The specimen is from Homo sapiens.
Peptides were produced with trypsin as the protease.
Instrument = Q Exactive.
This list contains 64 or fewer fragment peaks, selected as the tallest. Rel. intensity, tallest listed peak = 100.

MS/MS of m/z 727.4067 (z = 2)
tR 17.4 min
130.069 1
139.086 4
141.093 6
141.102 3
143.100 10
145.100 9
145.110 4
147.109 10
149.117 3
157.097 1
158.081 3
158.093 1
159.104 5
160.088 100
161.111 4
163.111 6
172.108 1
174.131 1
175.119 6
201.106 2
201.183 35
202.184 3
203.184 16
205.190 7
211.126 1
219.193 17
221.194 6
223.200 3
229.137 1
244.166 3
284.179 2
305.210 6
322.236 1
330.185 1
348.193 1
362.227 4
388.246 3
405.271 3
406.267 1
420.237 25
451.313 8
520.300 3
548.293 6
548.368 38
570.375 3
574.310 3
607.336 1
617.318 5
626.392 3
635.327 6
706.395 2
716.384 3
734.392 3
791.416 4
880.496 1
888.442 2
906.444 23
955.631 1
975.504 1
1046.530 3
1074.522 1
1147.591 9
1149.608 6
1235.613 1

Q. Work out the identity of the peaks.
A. 451.313 = y_1, 548.368 = y_2, 420.237 = b_1, 548.293 = b_2, 635.327 = b_3, 734.392 = b_4, 791.416 = b_5, 906.444 = b_6, 617.318 = b_3-H2O, 716.384 = b_4-H2O, 888.442 = b_6-H2O, 520.300 = a_2, 607.336 = a_3, 706.395 = a_4, 305.210 = intact tag

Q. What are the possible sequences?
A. [+304.2054]-DQSVGDPK[+304.2054]
Reliability: 0.99
Also possible: none